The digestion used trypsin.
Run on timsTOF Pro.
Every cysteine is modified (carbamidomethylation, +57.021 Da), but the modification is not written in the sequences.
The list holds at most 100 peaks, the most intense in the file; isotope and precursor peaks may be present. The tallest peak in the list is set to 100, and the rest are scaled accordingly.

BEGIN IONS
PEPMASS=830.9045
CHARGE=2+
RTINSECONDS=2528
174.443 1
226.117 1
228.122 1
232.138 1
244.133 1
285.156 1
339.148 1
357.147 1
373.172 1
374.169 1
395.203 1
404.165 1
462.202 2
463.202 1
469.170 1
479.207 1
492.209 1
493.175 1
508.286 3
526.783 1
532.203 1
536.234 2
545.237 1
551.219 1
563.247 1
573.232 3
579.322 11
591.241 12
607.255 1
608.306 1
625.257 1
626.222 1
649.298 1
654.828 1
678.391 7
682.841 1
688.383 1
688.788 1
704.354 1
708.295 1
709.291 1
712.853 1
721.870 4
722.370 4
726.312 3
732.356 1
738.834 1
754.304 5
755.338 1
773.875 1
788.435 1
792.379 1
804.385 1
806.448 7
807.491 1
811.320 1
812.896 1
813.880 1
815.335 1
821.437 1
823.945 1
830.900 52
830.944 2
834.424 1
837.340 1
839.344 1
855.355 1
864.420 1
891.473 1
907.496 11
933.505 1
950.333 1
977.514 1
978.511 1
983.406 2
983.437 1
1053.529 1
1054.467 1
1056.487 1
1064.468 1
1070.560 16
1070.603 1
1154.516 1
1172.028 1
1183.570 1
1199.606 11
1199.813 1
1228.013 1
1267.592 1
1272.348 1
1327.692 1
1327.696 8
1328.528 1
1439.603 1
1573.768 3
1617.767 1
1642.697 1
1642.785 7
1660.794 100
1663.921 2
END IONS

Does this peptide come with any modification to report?
Modifications to report: none.

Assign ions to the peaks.
232.14: y2
395.20: y3
508.29: y4
579.32: y5
678.39: y6
806.45: y7
907.50: y8
1070.56: y9
1199.61: y10
1327.70: y11
721.87: y12++
1573.77: y13
462.20: b4
591.24: b5
754.30: b6
855.36: b7
983.41: b8
492.21: b8++
1053.53: y9-NH3
526.78: y9-H2O++
712.85: y12-H2O++
573.23: b5-H2O
837.34: b7-H2O
1064.47: b9-H2O
563.25: a5
726.31: a6
830.90: precursor++
1660.79: precursor
373.17: int DKE
536.23: int DKEY
463.20: b4 M+1
722.37: y12++ M+1

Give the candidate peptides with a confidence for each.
{"SMDKEYTQVALYGR": 0.99}

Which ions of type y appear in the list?
y2, y3, y4, y5, y6, y7, y8, y9, y10, y11, y12 and y13.

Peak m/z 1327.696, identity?
What appears at m/z 1327.696 is y11, namely the last 11 residues (KEYTQVALYGR), charge 1+.

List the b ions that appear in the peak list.
b4, b5, b6, b7 and b8.

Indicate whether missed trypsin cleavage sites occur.
The peptide has 1, after K4.